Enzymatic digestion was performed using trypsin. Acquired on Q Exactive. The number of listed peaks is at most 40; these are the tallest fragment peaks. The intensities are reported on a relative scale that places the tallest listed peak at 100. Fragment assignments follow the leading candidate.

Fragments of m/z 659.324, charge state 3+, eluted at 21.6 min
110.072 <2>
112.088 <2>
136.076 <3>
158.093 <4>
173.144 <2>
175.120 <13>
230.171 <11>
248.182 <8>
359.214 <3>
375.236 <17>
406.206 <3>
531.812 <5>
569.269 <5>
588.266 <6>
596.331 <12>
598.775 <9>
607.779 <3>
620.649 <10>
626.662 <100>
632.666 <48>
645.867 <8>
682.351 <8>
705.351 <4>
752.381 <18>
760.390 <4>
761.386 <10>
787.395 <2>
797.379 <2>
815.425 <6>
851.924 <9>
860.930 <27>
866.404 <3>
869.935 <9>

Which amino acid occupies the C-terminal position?
R, that is, arginine.

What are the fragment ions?
112.088 imm(R-NH3), 158.093 y1-NH3, 175.120 y1, 230.171 intact tag, 359.214 b1, 375.236 y3, 531.812 y8^2, 588.266 b3-H3PO4, 596.331 y9^2, 626.662 parent-H3PO4^3, 645.867 y10^2, 705.351 y7, 752.381 b10-H3PO4^2, 760.390 y12-H3PO4^2

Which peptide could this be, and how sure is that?
1) [TMT6plex]-EC[Carbamidomethyl]S[Phospho]VEK[TMT6plex]GTGDSLR (0.99)

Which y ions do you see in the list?
y1, y3, y7, y8, y9 and y10.

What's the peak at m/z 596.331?
Identity of m/z 596.331: y9^2 - the last 9 residues (EKGTGDSLR), charge 2+.

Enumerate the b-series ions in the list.
b1.